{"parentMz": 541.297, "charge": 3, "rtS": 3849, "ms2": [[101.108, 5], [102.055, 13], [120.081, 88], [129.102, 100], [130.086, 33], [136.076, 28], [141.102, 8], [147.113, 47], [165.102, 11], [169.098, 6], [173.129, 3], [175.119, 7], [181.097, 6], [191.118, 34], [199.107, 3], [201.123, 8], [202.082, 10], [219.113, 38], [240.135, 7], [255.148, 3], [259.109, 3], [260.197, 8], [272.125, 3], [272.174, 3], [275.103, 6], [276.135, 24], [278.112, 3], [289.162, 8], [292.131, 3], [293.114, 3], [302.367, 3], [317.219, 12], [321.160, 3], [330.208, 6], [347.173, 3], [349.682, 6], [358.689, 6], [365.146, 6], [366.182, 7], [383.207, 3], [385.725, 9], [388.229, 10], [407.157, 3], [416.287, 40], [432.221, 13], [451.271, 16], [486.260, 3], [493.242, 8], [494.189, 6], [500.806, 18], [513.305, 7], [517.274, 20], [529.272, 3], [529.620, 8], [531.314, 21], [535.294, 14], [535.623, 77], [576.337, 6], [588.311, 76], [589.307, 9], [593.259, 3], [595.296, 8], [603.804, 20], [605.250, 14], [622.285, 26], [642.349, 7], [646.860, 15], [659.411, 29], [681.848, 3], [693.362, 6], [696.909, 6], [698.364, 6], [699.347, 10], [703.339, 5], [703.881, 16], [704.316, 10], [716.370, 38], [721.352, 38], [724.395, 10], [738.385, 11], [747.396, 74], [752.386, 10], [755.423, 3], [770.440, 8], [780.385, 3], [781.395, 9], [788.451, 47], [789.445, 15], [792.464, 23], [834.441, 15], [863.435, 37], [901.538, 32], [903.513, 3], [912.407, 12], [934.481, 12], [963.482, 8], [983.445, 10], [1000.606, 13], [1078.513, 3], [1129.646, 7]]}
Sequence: KSNYEVLEKDVGLK
Probability correct: 99%
Modified residues: none | Monoisotopic mass: 1620.8723 Da | Share of listed intensity explained: 57% | Backbone bonds with an ion: 13 of 13 | Protein: Focal adhesion kinase 1 (PTK2, Q05397) | Location: 191-204 | Observed mass: 1620.869 Da
Assignments: 129.102 [y1-18]; 535.623 [precursor-17^3]; 747.396 [y13^2]; 788.451 [y7]; 147.113 [y1]; 416.287 [y4]; 721.352 [b6]; 130.086 [y1-17]; 901.538 [y8]; 659.411 [y6]; 136.076 [immonium Y]; 622.285 [b5]; 531.314 [y5]; 603.804 [b10^2]; 500.806 [y9^2]; 703.881 [y12^2]; 451.271 [y8^2]; 834.441 [b7]; 646.860 [y11^2]; 535.294 [precursor-18^3]; 1000.606 [y9]; 102.055 [immonium E]; 317.219 [y3]; 738.385 [b13^2]; 202.082 [internal SN]; 385.725 [y7-18^2]; 770.440 [y7-18]; 493.242 [b4]; 260.197 [y2]; 963.482 [b8]; 595.296 [b10-17^2]; 1129.646 [y10]; 513.305 [y5-18]; 330.208 [y6^2]; 365.146 [internal SNY]; 494.189 [internal SNYE]; 275.103 [internal YE-18]; 693.362 [a6]; 703.339 [b6-18]; 101.108 [a1]; 199.107 [b2-17]; 407.157 [internal NYE]; 272.125 [internal DVG]; 278.112 [internal NY]; 293.114 [internal YE]; 681.848 [b12^2]; 486.260 [internal LEKD]

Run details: Sample: Homo sapiens. Conditions of this sample: material: cultured breast cancer cells. The peptides come from proteins digested with trypsin. These are HCD spectra.